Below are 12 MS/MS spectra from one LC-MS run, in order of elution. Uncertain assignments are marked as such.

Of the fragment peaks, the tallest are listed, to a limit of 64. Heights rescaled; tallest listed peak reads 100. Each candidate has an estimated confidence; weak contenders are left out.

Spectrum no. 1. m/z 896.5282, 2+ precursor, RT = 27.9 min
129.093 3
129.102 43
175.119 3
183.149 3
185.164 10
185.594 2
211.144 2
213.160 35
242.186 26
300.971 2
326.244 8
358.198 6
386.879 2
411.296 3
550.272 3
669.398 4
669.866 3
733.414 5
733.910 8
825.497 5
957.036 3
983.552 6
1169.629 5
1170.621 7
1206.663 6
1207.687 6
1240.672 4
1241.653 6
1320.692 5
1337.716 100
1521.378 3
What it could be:
1. VLLKPAGEGTGVIAGGPVR as its M+1 isotope [0.99]
Cleavages seen: 9 of 18 | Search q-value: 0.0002
Peak assignments: y1 (175.12) | a2 (185.16) | b2 (213.16) | int(LK) (242.19) | b3 (326.24) | y7 (669.40) | y16^2+ (733.41) | y16^2+ 13C (733.91) | y9 (825.50) | y11 (983.55) | y13 (1169.63) | y14 (1240.67) | y15-NH3 (1320.69) | y15 (1337.72)

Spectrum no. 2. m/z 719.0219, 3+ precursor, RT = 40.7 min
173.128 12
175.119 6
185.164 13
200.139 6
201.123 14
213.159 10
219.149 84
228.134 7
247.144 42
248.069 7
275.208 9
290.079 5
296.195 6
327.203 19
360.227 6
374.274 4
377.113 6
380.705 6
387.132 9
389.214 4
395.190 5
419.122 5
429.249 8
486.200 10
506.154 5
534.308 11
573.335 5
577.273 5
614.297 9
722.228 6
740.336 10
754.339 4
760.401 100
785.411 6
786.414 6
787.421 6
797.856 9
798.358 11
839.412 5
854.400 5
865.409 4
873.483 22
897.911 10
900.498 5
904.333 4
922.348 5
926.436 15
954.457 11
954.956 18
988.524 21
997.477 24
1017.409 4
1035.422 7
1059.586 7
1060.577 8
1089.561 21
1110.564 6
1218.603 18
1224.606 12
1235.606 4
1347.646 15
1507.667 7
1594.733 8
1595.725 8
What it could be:
1. FVLSLSC(+57.02)EETDIPEC(+57.02)VKK as its M+1 isotope [0.99]
Cleavages seen: 13 of 17 | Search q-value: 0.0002
Peak assignments: int(LS-CO) (173.13) | int(VL-CO) (185.16) | int(LS) (201.12) | int(VL) (213.16) | a2 (219.15) | b2 (247.14) | int(SC(+57.02)) (248.07) | y2 (275.21) | int(C(+57.02)E) (290.08) | b3 (360.23) | y3 (374.27) | int(SC(+57.02)E) (377.11) | y6^2+ (380.71) | int(PEC(+57.02)) (387.13) | int(C(+57.02)EE) (419.12) | b4-H2O (429.25) | int(PEC(+57.02)V) (486.20) | int(SC(+57.02)EE) (506.15) | y4 (534.31) | int(PEC(+57.02)VK) (614.30) | y12^2+ (754.34) | y6 (760.40) | y13^2+ (797.86) | y13^2+ 13C (798.36) | y14^2+ (854.40) | y7 (873.48) | y15^2+ (897.91) | y16^2+ (954.46) | y16^2+ 13C (954.96) | y9 (1089.56) | y10 (1218.60) | y11 (1347.65) | y12 (1507.67)

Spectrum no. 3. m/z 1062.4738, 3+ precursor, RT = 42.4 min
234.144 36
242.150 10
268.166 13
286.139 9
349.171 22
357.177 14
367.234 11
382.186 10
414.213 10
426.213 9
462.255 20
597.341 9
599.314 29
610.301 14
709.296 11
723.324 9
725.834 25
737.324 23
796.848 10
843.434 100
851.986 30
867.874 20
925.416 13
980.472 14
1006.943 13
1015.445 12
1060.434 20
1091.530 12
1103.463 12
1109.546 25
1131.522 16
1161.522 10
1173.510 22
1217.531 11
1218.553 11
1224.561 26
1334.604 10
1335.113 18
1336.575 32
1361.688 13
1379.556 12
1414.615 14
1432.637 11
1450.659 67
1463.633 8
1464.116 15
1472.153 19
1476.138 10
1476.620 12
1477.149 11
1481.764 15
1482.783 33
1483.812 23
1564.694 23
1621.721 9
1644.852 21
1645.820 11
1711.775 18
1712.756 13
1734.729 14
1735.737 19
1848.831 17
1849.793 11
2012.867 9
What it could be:
1. AAVDC(+57.02)GYWHLYHFNPEDEHPFHLDSK as its M+1 isotope [0.99]
Cleavages seen: 17 of 25 | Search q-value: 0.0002
Peak assignments: y2 (234.14) | b3 (242.15) | int(AVD) (286.14) | y3 (349.17) | b4 (357.18) | int(HPF) (382.19) | int(HLY) (414.21) | y4 (462.26) | y5 (599.31) | int(PFHLD) (610.30) | y12^2+ (725.83) | b12^2+ (737.32) | y7 (843.43) | b14^2+ (867.87) | b9 (1060.43) | y9-H2O (1091.53) | y9 (1109.55) | y18^2+ (1131.52) | b10 (1173.51) | y10 (1224.56) | y21^2+ (1334.60) | y21^2+ 13C (1335.11) | b11 (1336.58) | y22^2+ (1414.62) | y12-H2O (1432.64) | y12 (1450.66) | y23-NH3^2+ (1463.63) | b24^2+ (1476.14) | y13 (1564.69) | y14 (1711.78) | b14 (1734.73) | b14 13C (1735.74) | y15 (1848.83)

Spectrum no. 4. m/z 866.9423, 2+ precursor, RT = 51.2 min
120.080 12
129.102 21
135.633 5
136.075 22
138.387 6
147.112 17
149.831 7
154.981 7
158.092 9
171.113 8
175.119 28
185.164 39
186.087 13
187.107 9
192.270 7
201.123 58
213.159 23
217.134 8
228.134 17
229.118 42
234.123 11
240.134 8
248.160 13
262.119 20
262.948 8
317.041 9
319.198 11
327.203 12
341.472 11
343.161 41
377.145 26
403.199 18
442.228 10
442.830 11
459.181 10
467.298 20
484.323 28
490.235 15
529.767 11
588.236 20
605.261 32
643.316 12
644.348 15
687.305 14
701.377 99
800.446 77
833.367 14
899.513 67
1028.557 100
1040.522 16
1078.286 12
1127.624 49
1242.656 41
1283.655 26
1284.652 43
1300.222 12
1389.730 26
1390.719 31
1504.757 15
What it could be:
1. DLNFDVEVVGC(+57.02)PIVR as its M+1 isotope [0.99]
Cleavages seen: 11 of 14 | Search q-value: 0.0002
Peak assignments: F immonium (120.08) | y1-NH3 (158.09) | y1 (175.12) | int(IV-CO) (185.16) | a2 (201.12) | int(IV) (213.16) | int(LN) (228.13) | b2 (229.12) | int(NF-CO) (234.12) | int(NF) (262.12) | b3 (343.16) | int(NFD) (377.15) | y4-NH3 (467.30) | y4 (484.32) | b4 (490.24) | b5-NH3 (588.24) | b5 (605.26) | y5 (644.35) | b6-NH3 (687.31) | y6 (701.38) | y7 (800.45) | b7 (833.37) | y8 (899.51) | y9 (1028.56) | y10 (1127.62) | y11 (1242.66) | y12 (1389.73)

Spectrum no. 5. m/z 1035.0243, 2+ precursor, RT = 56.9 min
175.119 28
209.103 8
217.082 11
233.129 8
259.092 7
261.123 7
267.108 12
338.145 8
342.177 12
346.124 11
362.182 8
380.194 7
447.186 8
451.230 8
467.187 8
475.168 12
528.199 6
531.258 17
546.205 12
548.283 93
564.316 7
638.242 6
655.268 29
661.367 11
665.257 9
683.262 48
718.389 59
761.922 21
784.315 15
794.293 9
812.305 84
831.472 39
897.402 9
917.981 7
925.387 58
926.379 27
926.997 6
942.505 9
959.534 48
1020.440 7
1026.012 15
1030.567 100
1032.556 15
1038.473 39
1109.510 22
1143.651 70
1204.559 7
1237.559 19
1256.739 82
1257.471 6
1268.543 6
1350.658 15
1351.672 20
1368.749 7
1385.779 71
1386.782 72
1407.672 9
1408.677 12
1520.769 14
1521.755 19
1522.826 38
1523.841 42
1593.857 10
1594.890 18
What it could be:
1. TDEEAHELLAQLGLPFER as its M+1 isotope [0.99]
Cleavages seen: 15 of 17 | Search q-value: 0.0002
Peak assignments: y1 (175.12) | int(AH) (209.10) | b2 (217.08) | int(EE) (259.09) | int(HE) (267.11) | int(EAH) (338.15) | b3 (346.12) | int(HEL-H2O) (362.18) | int(HEL) (380.19) | y3 (451.23) | int(EEAH) (467.19) | b4 (475.17) | b5-H2O (528.20) | y4-NH3 (531.26) | b5 (546.21) | y4 (548.28) | a6 (655.27) | y5 (661.37) | b6-H2O (665.26) | b6 (683.26) | y6 (718.39) | y13^2+ (761.92) | a7 (784.32) | b7-H2O (794.29) | b7 (812.31) | y7 (831.47) | b8 (925.39) | y8-NH3 (942.51) | y8 (959.53) | precursor-NH3^2+ (1026.01) | y9 (1030.57) | b9 (1038.47) | b10 (1109.51) | y10 (1143.65) | b11 (1237.56) | y11 (1256.74) | b12 (1350.66) | b12 13C (1351.67) | y12-NH3 (1368.75) | y12 (1385.78) | y12 13C (1386.78) | b13 (1407.67) | b13 13C (1408.68) | b14 (1520.77) | y13 (1522.83) | y13 13C (1523.84)

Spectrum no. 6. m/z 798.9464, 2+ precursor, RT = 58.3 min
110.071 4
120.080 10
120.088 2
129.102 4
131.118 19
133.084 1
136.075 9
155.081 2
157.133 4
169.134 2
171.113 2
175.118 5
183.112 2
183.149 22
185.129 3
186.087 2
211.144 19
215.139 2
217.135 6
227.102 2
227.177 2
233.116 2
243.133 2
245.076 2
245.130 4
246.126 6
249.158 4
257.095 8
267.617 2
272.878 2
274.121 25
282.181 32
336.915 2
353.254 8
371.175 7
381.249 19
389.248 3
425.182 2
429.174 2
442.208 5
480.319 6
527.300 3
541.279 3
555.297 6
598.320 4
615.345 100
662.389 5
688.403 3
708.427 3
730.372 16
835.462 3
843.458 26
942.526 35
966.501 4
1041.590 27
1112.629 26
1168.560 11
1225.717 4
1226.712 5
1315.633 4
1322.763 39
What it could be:
1. LC(+57.02)PLAVVLDPELTR as its M+1 isotope [0.99]
Cleavages seen: 10 of 13 | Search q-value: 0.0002
Peak assignments: int(LA-CO) (157.13) | int(AV) (171.11) | y1 (175.12) | int(PL-CO) (183.15) | int(LA) (185.13) | int(PL) (211.14) | int(LT) (215.14) | int(PE) (227.10) | int(EL) (243.13) | a2 (246.13) | b2 (274.12) | int(PLA) (282.18) | b3 (371.18) | int(PLAV) (381.25) | y3 (389.25) | int(C(+57.02)PLA) (442.21) | int(PLAVV) (480.32) | a5 (527.30) | b5 (555.30) | y5-NH3 (598.32) | y5 (615.35) | y6 (730.37) | y7 (843.46) | y8 (942.53) | y9 (1041.59) | y10 (1112.63) | y11 (1225.72) | y11 13C (1226.71) | y12 (1322.76)

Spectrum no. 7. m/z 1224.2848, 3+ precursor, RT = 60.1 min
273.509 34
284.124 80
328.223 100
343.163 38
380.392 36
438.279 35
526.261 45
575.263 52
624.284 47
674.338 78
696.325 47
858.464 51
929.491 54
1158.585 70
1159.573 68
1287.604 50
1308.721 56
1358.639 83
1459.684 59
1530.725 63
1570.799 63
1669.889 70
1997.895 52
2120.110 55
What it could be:
1. AVDAGVDPTILKQFDVPADWATAEDNAAIVDTDPK as its M+2 isotope [0.90]
Cleavages seen: 12 of 34 | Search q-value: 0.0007
Peak assignments: int(PAD) (284.12) | int(TIL) (328.22) | int(VDAG) (343.16) | y5 (575.26) | y6 (674.34) | y8 (858.46) | y9 (929.49) | y11 (1158.59) | y12 (1287.60) | b13 (1308.72) | y13 (1358.64) | y14 (1459.68) | y15 (1530.73) | b15 (1570.80) | b16 (1669.89)

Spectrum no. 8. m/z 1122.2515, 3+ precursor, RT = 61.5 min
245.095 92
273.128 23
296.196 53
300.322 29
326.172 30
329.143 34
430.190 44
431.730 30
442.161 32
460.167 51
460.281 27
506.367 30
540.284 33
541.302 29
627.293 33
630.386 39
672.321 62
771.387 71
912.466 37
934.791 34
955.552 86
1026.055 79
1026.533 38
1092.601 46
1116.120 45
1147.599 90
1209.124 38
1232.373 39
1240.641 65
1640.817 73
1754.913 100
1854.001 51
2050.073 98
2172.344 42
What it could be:
1. VIVNDTEIWPM(+15.99)PVVIGQ(+0.98)AEYHPDILGELAK as its M+1 isotope [0.90]
Cleavages seen: 11 of 29
Peak assignments: int(PVV) (296.20) | int(PDI) (326.17) | int(NDTE) (460.17) | y4 (460.28) | b5 (541.30) | y6 (630.39) | b7 (771.39) | y9 (955.55) | y10 (1092.60) | y21^2+ (1147.60) | y22^2+ (1240.64) | y16 (1754.91) | y17 (1854.00) | y19 (2050.07)

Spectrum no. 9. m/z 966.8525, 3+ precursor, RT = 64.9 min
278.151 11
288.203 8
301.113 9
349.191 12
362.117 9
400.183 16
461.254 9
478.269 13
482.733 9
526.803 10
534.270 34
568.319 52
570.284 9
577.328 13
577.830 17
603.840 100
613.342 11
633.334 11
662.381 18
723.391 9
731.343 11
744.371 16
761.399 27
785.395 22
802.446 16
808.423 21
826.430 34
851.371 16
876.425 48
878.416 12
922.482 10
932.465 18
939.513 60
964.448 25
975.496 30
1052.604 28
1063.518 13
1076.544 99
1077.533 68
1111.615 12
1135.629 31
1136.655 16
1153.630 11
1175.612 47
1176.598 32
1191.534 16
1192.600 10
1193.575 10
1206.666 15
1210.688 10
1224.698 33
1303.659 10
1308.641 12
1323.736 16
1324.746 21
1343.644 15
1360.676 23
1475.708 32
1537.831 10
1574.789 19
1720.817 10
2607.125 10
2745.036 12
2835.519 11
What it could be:
1. IPTPAGSTTILTAVVDGQVTVDQVNAAMK as its M+1 isotope [0.99]
Cleavages seen: 18 of 28 | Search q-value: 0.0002
Peak assignments: y2 (278.15) | int(DGQ) (301.11) | y3 (349.19) | int(VDGQ) (400.18) | y5 (534.27) | y6 (633.33) | y7-NH3 (744.37) | y7 (761.40) | b9-H2O (808.42) | b9 (826.43) | y8 (876.43) | b10 (939.51) | y9 (975.50) | b11 (1052.60) | y10 (1076.54) | b12-H2O (1135.63) | b12 (1153.63) | y11 (1175.61) | b13-H2O (1206.67) | b13 (1224.70) | y12 (1303.66) | b14 (1323.74) | b14 13C (1324.75) | y13-NH3 (1343.64) | y13 (1360.68) | y14 (1475.71) | b16 (1537.83) | y15 (1574.79)

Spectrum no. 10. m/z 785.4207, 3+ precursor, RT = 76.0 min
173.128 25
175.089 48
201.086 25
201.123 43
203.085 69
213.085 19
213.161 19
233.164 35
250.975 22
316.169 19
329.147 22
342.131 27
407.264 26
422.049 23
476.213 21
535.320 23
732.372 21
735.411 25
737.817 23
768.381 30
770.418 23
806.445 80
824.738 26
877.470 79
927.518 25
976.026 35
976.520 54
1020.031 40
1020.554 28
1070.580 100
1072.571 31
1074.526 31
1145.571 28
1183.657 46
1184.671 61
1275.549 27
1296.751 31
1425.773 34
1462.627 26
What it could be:
1. AMISPDEALEIIGEIKEELPR as its M+1 isotope [0.90]
Cleavages seen: 7 of 20 | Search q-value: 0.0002
Peak assignments: a2 (175.09) | b2 (203.09) | b3 (316.17) | int(PDE) (342.13) | y17^2+ (976.03) | y17^2+ 13C (976.52) | y9 (1070.58) | y10 (1183.66) | y11 (1296.75) | y12 (1425.77)

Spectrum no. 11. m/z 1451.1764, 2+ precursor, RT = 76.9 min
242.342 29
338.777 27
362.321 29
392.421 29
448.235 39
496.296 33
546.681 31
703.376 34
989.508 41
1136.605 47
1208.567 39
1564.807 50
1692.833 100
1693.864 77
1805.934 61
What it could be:
1. TGLSM(+15.99)DDMDLIELNEAFSAQALAC(+57.02)IR as its M+1 isotope [0.30]
2. TGLSMDDM(+15.99)DLIELNEAFSAQALAC(+57.02)IR as its M+1 isotope [0.30]
Peak assignments (first sequence): y3 (448.24) | y9 (989.51) | y10 (1136.61) | y15 (1692.83) | y16 (1805.93)

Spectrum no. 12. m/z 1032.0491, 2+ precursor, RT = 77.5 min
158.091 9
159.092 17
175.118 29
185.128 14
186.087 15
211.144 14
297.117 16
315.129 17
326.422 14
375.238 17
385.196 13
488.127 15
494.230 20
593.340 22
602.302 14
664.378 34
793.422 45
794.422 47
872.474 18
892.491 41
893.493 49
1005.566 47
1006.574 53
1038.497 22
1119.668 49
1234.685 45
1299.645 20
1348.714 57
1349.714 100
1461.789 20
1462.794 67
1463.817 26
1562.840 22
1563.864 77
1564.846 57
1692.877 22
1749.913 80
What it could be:
1. LAQGETLDDLLVEAFATVR as its M+2 isotope [0.98]
Cleavages seen: 11 of 18 | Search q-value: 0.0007
Peak assignments: y1-NH3 (158.09) | y1 (175.12) | b2 (185.13) | int(QGE-H2O) (297.12) | int(QGE) (315.13) | y3 (375.24) | y5 (593.34) | y6 (664.38) | y7 (793.42) | y7 13C (794.42) | y8 (892.49) | y8 13C (893.49) | y9 (1005.57) | y9 13C (1006.57) | b10-H2O (1038.50) | y12 (1348.71) | y12 13C (1349.71) | y13 (1461.79) | y13 13C (1462.79) | y14 (1562.84)

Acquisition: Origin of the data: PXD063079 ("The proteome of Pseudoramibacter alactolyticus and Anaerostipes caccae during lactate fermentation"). Species listed for the study: Anaerostipes caccae and Pseudoramibacter alactolyticus. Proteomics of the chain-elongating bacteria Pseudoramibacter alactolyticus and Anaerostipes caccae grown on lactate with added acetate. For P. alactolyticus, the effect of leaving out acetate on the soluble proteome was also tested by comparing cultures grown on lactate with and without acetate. The sample: material: cells; time: mid-exponential phase. Proteolytic enzyme: trypsin. Instrument and fragmentation method: Q Exactive, HCD.